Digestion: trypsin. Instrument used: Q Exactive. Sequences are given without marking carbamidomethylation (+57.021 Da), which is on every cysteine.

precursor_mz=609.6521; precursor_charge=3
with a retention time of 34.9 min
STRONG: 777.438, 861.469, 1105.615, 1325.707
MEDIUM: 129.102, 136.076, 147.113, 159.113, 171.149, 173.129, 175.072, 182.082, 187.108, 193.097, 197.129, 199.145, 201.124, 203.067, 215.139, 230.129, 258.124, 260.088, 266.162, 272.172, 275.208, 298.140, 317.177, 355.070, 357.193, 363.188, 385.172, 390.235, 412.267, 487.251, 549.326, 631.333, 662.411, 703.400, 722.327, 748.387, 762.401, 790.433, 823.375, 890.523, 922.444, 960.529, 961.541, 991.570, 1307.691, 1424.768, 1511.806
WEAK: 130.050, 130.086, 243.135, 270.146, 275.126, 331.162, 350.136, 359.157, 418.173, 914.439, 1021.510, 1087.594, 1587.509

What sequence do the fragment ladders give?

A precursor at m/z 609.6521 with charge 3+ means a neutral mass of 1825.934 Da.

y series, C-terminal end first, starting from the mass of water plus a proton (19.018):
y1 147.113: +128.095 = K
y2 275.208: +128.095 = K
y3 412.267: +137.059 = H
y4 549.326: +137.059 = H
y5 662.411: +113.085 = L/I
y6 777.438: +115.027 = D
y7 890.523: +113.085 = L/I
y8 991.570: +101.047 = T
y9 1105.615: +114.045 = N
y11 1325.707: +220.092 = a gap that may be G + Y (this step gives no order)
y12 1424.768: +99.061 = V
y13 1511.806: +87.038 = S
Last y -> MH+ (whole peptide): 315.14 = a gap that may be E + W (this step gives no order)

Together the steps give (315.14 Da)SV(220.092 Da)NTLDLHHKK, with each open stretch written as its mass. L is written for L/I.

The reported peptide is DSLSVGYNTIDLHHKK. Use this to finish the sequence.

The gap of 315.14 is DSL, calculated 315.143.
The gap of 220.092 is GY, calculated 220.085.
The whole peptide comes to 1825.932 Da, against 1825.934 measured.

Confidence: secure
Assigned peaks: 147.113 y1 | 275.208 y2 | 412.267 y3 | 549.326 y4 | 662.411 y5 | 777.438 y6 | 890.523 y7 | 991.570 y8 | 1105.615 y9 | 1325.707 y11 | 1424.768 y12 | 1511.806 y13 | 203.067 b2 | 129.102 y1-H2O | 130.086 y1-NH3 | 1087.594 y9-H2O | 1307.691 y11-H2O | 298.140 b3-H2O | 385.172 b4-H2O | 175.072 a2 | 159.113 internal SV-CO | 173.129 internal SL-CO | 187.108 internal SV | 197.129 internal TI-H2O | 201.124 internal SL | 215.139 internal TI | 266.162 internal HK | 275.126 internal HH | 136.076 Y immonium